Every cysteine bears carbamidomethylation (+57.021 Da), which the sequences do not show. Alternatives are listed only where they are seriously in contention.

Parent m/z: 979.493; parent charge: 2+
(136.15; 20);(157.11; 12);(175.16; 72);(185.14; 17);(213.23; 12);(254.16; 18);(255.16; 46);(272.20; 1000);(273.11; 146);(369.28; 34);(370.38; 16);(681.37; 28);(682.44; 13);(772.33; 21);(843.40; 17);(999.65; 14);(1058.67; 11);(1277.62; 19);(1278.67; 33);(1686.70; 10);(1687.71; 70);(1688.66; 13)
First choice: IVRPGYAIEYDFFDPR
Conf.: fairly high
Mods: none; Calculated mass: 1956.9734 Da; Share of listed intensity explained: 79%; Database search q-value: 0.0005; Order not shown by the fragments: I1-V2, P4-E9, Y10-D11, F12-D14
Fragment annotation:
- 175.16: y1
- 272.20: y2
- 681.37: y5
- 213.23: b2
- 369.28: b3
- 999.65: b9
- 1277.62: b11
- 157.11: y1-H2O
- 254.16: y2-H2O
- 255.16: y2-NH3
- 185.14: a2
- 136.15: imm. Y
- 682.44: y5 isotope

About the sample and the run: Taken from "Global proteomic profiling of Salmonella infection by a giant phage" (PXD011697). Conditions of this sample: organism: Salmonella enterica serovar Typhimurium; material: cells; medium: M9CA medium with glucose. Protease used: trypsin. Analysis was carried out on Orbitrap Fusion Lumos. Low-resolution MS/MS; allow 0.5 m/z on fragment masses.